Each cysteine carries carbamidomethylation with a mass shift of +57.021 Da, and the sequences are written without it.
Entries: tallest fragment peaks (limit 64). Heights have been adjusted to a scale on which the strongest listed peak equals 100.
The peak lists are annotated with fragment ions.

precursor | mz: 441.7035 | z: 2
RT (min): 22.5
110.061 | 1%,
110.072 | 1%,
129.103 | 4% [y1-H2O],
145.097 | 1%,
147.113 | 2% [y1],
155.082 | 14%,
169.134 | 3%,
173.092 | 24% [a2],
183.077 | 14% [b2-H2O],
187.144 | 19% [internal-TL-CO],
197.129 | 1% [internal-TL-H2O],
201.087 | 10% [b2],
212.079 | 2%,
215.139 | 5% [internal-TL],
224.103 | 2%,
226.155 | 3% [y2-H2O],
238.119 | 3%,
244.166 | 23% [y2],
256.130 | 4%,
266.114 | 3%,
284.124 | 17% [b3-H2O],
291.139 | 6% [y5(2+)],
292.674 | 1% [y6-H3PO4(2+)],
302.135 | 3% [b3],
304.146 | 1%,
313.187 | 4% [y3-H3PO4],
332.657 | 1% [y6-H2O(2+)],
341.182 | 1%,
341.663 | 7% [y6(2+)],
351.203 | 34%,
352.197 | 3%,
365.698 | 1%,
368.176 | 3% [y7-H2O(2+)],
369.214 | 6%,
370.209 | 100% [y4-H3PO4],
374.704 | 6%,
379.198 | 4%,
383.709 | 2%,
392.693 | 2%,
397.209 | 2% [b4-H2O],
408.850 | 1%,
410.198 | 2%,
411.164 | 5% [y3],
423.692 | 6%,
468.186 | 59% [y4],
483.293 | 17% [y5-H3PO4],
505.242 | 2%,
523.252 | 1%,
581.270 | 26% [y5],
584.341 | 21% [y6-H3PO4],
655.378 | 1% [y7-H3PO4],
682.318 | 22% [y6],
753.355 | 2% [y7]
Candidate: EATLGS[+79.9663]PK
Reliability: 0.99
Close rivals: none in contention
Modified residues: phosphorylation on S6; Chemical formula: C34H60N9O16P; Share of listed intensity explained: 79%; Cleavages seen: 7 of 7; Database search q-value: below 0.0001; Protein match: Ankyrin-2 (ANK2, Q01484); Neutral mass: 881.392 Da

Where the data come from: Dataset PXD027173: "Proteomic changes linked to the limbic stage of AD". The biological source of the sample is Homo sapiens. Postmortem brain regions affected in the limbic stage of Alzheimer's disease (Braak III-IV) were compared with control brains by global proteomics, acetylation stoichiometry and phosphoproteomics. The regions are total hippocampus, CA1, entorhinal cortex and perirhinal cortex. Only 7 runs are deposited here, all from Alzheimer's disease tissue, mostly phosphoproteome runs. Cleavage enzyme: trypsin. Run on Q Exactive HF, fragmented with HCD.